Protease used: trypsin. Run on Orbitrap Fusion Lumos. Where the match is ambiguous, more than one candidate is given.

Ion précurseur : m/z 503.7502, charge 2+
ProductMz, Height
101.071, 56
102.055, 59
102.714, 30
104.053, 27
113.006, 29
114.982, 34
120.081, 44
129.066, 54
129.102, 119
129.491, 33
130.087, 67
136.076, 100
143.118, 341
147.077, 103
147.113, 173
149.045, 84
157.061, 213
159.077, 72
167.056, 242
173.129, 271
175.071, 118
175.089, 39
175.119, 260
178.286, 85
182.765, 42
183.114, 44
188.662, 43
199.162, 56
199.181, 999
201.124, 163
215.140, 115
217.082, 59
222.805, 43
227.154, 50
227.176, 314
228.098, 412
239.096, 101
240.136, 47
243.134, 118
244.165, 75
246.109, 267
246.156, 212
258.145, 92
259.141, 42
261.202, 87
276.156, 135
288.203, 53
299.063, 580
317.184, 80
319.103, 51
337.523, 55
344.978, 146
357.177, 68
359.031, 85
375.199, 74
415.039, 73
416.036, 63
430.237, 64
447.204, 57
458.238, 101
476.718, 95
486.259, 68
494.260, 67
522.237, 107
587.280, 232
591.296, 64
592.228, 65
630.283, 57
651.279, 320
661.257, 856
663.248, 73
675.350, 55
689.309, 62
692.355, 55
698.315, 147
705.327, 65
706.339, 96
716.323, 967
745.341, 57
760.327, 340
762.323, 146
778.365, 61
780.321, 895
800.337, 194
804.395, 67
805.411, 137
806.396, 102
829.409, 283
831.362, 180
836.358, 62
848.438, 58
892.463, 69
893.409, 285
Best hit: LLEEM[+15.9949]EAR [secure]
Calculated monoisotopic mass: 1005.4801 Da
Share of listed intensity explained: 37%
Assignments: a_2 at 199.181; y_6-CH4SO at 716.323; y_6 at 780.321; y_5 at 651.279; b_2 at 227.176; y_7 at 893.409; y_7-CH4SO at 829.409; y_1 at 175.119; y_5-CH4SO at 587.280; y_2 at 246.156; y_4 at 522.237; y_4-CH4SO at 458.238; y_3 at 375.199; imm E at 102.055; y_7(2+) at 447.204; imm M at 104.053